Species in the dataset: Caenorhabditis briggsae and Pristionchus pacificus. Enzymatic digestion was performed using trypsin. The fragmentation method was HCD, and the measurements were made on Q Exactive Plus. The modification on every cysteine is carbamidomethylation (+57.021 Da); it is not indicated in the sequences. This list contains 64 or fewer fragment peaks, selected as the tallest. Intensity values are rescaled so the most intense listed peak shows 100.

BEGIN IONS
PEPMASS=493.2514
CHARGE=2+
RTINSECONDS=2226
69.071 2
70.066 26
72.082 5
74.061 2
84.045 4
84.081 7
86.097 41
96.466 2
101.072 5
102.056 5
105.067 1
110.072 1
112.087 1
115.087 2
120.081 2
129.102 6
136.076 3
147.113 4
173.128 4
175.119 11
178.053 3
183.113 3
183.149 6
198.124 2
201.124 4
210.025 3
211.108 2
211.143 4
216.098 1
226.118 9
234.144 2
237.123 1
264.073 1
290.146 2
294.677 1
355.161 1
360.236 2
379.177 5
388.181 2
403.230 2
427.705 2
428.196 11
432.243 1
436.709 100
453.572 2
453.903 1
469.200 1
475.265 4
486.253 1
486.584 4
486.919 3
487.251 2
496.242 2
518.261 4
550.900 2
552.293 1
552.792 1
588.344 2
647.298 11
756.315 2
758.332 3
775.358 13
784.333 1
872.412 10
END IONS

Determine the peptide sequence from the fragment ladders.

The precursor's neutral mass is 984.488 Da, given m/z 493.2514 and charge 2+.

The y ions, taken from the C-terminus, build up from water plus a proton (19.018):
y1 175.119: +156.101 = R
y2 290.146: +115.027 = D
y3 403.230: +113.084 = L/I
y4 518.261: +115.031 = D
y5 647.298: +129.037 = E
y6 775.358: +128.060 = Q
y7 872.412: +97.054 = P
Spacing between the final y ion and MH+: 113.08 = L/I

The assignment is IPQEDLDR, and calculation gives its mass as 984.488 Da. The masses do not tell L from I, so that choice is not read from the ladders.

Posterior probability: 99%
Peaks accounted for:
- immonium P, 70.07
- immonium E-18, 84.05
- immonium L/I, 86.10
- immonium Q, 101.07
- immonium E, 102.06
- immonium R-17, 112.09
- y1, 175.12
- a2, 183.15
- internal PQ-28, 198.12
- b2, 211.14
- internal PQ, 226.12
- y2, 290.15
- internal PQE, 355.16
- y6-18^2, 379.18
- y6^2, 388.18
- y3, 403.23
- y7-18^2, 427.71
- y7-17^2, 428.20
- y7^2, 436.71
- y4, 518.26
- y5, 647.30
- y6-17, 758.33
- y6, 775.36
- y7, 872.41